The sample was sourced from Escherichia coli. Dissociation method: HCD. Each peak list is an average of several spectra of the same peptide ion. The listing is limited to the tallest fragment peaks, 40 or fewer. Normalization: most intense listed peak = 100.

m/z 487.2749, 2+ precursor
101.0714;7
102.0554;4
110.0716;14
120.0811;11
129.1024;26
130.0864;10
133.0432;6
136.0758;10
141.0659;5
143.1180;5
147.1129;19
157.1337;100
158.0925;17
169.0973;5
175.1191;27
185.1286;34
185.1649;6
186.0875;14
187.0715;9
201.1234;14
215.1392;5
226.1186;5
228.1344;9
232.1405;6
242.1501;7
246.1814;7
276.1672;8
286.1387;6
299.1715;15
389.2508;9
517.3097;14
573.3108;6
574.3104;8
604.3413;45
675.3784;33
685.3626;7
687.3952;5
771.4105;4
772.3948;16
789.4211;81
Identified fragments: 175.1191 y1 +R; 276.1672 y2 +T; 389.2508 y3 +L; 517.3097 y4 +Q; 604.3413 y5 +S; 675.3784 y6 +A; 789.4211 y7 +N; 185.1286 b2 +AL; 299.1715 b3 +N; 158.0925 y1-NH3; 771.4105 y7-H2O; 772.3948 y7-NH3; 157.1337 a2; 186.0875 internal-NA; 215.1392 internal-LT; 228.1344 internal-LN; 242.1501 internal-QL; 101.0714 Imm-Q
Candidate: ALNASQLTR [99%]
Chemical formula: C40H72N14O14 | Monoisotopic mass: 972.5352 Da | Bond coverage: 7 of 8 | Protein: 2-iminoacetate synthase (thiH, P30140) | Position in protein: 31-39